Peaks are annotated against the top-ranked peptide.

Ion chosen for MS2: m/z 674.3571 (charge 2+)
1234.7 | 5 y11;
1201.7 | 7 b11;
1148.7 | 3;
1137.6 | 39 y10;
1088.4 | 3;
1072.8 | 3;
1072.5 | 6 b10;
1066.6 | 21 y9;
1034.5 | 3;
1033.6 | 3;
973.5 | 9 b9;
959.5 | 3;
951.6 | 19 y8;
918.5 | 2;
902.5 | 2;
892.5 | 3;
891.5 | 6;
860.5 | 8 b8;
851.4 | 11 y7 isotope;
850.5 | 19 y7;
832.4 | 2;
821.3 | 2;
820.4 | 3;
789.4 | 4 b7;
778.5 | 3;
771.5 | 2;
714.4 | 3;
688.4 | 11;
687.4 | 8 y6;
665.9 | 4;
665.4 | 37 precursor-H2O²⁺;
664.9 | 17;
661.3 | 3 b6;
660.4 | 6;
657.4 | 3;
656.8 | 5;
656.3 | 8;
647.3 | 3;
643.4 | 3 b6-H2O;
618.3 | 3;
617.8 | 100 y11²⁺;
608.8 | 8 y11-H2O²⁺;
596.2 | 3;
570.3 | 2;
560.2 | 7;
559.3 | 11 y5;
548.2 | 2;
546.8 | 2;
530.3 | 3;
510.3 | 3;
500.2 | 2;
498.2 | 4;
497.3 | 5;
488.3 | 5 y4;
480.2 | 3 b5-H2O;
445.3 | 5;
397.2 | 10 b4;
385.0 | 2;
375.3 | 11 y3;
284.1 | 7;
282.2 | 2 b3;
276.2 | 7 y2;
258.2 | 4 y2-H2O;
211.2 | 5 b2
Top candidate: LPADTYQALVEK
Certainty: 99%
Other contenders: none in contention
Molecular formula: C61H98N14O20; Monoisotopic mass: 1346.7082 Da; Error: -6.3 ppm; Protein match: Formate nitrite transporter (AB1Y20_001132, A0AB34KA63)

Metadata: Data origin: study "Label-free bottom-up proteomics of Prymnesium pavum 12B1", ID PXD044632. Sample origin: Prymnesium parvum. The sample: strain: 12B1; material: lyophilized cell pellet; extract: tryptic peptides (urea/SDS lysate). The peptides result from digestion with trypsin. Spectra from Orbitrap Fusion, fragmentation method CID. Low-resolution MS/MS; allow 0.5 m/z on fragment masses.